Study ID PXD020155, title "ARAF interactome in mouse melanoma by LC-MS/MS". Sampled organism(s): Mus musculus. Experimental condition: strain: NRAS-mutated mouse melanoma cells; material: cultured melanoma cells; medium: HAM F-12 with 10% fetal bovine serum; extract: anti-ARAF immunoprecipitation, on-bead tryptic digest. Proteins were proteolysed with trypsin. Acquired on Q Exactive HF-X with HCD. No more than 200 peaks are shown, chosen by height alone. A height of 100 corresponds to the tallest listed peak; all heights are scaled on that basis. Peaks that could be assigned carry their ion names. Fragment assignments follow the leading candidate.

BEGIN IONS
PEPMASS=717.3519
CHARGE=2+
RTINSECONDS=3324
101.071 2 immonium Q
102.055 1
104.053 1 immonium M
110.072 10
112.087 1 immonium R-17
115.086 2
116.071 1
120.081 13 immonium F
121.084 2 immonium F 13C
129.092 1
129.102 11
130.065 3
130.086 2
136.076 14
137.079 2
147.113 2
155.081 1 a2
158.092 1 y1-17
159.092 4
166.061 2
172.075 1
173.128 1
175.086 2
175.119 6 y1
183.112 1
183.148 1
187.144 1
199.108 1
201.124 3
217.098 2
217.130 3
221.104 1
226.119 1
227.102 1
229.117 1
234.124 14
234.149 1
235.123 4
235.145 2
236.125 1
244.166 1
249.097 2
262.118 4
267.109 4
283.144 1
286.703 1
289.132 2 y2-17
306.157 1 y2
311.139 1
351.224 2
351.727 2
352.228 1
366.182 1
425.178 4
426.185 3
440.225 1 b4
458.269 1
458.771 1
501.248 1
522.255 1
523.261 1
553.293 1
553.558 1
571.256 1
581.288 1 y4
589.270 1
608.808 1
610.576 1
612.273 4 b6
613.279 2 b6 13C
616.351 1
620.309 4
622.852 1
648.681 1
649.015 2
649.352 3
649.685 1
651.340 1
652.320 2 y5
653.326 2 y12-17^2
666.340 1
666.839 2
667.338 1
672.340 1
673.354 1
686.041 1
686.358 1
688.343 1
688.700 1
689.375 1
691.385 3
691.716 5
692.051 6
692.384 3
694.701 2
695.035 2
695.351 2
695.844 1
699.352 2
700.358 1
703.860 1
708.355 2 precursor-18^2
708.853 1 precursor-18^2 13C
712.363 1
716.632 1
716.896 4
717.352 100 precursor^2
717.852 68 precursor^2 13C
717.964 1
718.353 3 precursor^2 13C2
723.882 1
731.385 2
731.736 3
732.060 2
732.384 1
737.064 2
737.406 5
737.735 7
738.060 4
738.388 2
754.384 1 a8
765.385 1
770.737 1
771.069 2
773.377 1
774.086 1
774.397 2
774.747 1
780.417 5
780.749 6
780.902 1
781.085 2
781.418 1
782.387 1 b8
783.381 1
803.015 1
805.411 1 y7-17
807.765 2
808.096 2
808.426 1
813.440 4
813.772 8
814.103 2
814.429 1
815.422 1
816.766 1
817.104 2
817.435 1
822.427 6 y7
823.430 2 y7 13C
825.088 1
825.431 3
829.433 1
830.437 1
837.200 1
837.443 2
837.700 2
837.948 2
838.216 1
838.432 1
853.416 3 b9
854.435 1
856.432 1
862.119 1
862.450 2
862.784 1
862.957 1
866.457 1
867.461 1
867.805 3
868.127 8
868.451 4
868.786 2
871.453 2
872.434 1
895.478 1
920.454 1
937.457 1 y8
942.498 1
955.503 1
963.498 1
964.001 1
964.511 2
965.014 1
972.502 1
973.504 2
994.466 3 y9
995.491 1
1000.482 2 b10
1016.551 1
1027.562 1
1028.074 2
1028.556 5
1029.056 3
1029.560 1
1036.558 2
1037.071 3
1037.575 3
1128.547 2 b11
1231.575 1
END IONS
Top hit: [Gln->pyro-Glu]-QATRGDGLAFQMR
Confidence in the match: 99%
Alternative assignments: -
Formula: C60H96N20O19S | Calculated mass: 1432.6881 Da | Intensity explained: 40% | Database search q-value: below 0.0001 | Organism: Mus musculus | Precursor neutral mass: 1432.689 Da | Order not shown by the fragments: Q1-R4, G7-L8